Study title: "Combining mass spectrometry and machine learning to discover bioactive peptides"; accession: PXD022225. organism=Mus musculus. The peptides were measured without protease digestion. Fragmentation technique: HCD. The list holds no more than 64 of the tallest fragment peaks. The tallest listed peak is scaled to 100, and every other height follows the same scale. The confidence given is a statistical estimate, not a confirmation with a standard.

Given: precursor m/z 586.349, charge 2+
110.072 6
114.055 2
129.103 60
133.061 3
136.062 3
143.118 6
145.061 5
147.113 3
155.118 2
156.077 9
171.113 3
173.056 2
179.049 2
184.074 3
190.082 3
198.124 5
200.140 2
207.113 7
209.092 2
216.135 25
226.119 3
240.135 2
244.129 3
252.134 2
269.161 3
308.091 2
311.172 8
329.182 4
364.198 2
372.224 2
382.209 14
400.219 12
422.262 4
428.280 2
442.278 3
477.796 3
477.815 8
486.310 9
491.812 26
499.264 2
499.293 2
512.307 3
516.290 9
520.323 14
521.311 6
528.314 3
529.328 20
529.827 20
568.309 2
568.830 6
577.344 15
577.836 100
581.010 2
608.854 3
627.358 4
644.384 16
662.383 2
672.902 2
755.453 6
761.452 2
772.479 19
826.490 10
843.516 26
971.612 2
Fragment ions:
133.06 y1
190.08 y2
516.29 y5
644.38 y6
772.48 y7
843.52 y8
422.26 y8++
971.61 y9
486.31 y9++
529.83 y10++
114.06 b1
329.18 b3
400.22 b4
528.31 b5
442.28 b8++
491.81 b9++
520.32 b10++
173.06 y2-NH3
499.26 y5-NH3
627.36 y6-NH3
755.45 y7-NH3
826.49 y8-NH3
477.80 y9-NH3++
521.31 y10-NH3++
311.17 b3-H2O
382.21 b4-H2O
372.22 a4
577.34 parent-H2O++
577.84 parent-NH3++
143.12 int. AV-CO
171.11 int. AV
198.12 int. SK-H2O
200.14 int. KA
216.14 int. SK
Shortlist:
1) [+42.0106]-ASKAKKRAVGN [high, 99%]
Mods: acetylation on the N-terminus
Theoretical neutral mass: 1170.6833 Da
Backbone bonds with an ion: 9 of 10
Organism: Mus musculus
Precursor neutral mass: 1170.683 Da
Order not shown by the fragments: R7-A8